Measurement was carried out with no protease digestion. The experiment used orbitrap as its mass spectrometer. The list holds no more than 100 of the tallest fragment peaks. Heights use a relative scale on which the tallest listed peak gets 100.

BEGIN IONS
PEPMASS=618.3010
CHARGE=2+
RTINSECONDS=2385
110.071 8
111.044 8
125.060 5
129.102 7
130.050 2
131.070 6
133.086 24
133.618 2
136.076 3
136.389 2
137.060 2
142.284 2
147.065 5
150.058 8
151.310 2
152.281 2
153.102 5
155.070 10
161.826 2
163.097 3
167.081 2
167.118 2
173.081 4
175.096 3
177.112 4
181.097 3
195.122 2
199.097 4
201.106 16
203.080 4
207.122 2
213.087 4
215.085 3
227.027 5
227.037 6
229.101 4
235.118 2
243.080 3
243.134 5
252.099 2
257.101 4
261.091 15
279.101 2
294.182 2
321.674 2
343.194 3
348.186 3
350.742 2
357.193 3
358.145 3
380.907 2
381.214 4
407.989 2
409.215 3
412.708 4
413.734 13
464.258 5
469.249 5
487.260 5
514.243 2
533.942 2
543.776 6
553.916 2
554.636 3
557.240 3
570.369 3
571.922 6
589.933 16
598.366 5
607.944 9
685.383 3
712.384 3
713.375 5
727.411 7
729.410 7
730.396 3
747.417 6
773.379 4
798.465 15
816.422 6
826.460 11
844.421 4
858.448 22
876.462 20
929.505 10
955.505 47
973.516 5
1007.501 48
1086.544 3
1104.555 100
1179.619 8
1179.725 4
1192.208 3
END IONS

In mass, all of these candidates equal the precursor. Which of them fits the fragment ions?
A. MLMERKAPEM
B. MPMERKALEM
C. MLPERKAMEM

B
b and y ions matched to peaks: 5 for A, 11 for B and 7 for C.

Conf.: 99%
Fragment annotation:
y1+: 150.058
y2+: 279.101
y6+: 747.417
y7+: 876.462
y8+: 1007.501
y9+: 1104.555
b2+: 229.101
b6+: 773.379
b7+: 844.421
b9+: 1086.544
b9++: 543.776
y2-H2O+: 261.091
y6-H2O+: 729.410
y6-NH3+: 730.396
y7-H2O+: 858.448
a2+: 201.106
a7+: 816.422
int LE: 243.134
int PME: 358.145
int PMER: 514.243
int PMERKA: 713.375